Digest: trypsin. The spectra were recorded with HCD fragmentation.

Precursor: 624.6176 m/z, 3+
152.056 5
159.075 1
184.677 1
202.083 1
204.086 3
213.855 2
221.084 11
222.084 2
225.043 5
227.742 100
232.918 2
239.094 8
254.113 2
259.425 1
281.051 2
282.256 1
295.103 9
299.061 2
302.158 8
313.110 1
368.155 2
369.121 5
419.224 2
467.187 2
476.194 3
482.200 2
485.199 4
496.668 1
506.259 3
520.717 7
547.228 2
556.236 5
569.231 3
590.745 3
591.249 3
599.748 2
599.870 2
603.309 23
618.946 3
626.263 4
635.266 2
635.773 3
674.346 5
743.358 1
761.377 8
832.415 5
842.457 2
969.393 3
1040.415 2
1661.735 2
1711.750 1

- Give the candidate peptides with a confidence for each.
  {"TEHNSPSSEAASAPSSNAK": 0.99}

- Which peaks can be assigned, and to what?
  419.224 y4
506.259 y5
603.309 y6
302.158 y6(2+)
674.346 y7
761.377 y8
832.415 y9
368.155 b3
482.200 b4
569.231 b5
969.393 b9
485.199 b9(2+)
520.717 b10(2+)
556.236 b11(2+)
599.748 b12(2+)
635.266 b13(2+)
476.194 b9-H2O(2+)
547.228 b11-H2O(2+)
590.745 b12-H2O(2+)
626.263 b13-H2O(2+)
618.946 precursor-NH3(3+)
591.249 b12-H2O(2+) 13C
635.773 b13(2+) 13C

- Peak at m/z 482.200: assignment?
  What appears at m/z 482.200 is b4, namely the first 4 residues (TEHN), charge 1+.

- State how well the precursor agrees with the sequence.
  The m/z should be 624.6170 in theory, so the error is +0.9 ppm.

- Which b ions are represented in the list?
  b3, b4, b5, b9, b10, b11, b12 and b13.